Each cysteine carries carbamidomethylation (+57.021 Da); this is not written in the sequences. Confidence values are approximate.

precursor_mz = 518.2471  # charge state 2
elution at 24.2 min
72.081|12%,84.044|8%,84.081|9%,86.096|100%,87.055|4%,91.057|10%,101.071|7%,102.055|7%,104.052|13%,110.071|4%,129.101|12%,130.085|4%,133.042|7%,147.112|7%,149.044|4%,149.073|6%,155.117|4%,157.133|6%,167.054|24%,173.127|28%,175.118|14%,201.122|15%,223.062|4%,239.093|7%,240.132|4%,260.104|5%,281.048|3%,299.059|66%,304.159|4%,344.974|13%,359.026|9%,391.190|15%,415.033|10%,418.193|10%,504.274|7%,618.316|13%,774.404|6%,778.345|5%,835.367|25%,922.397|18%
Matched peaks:
* 175.118 = y1+ +R
* 304.159 = y2+ +E
* 391.190 = y3+ +S
* 504.274 = y4+ +L
* 618.316 = y5+ +N
* 778.345 = y6+ +C
* 835.367 = y7+ +G
* 922.397 = y8+ +S
* 201.122 = b2+ +LS
* 240.132 = b3-H2O+
* 173.127 = a2+
* 84.044 = immonium E-H2O
* 86.096 = immonium L/I
* 87.055 = immonium N
* 102.055 = immonium E
* 133.042 = immonium C(cam)
Plausible peptides: {"LSGCNLSER": "99%"}
Mods: only the fixed ones | Formula: C40H70N14O16S | Calculated monoisotopic mass: 1034.4815 Da | Precursor error: -1.8 ppm | Observed mass: 1034.480 Da | Residues the ladder does not order: none

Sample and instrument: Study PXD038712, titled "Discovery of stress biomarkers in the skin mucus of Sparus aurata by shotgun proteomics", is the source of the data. Species of origin: Sparus aurata. Recorded for this sample: material: skin mucus; treatment: hypoxia. Proteolysis: trypsin. Instrument = Q Exactive.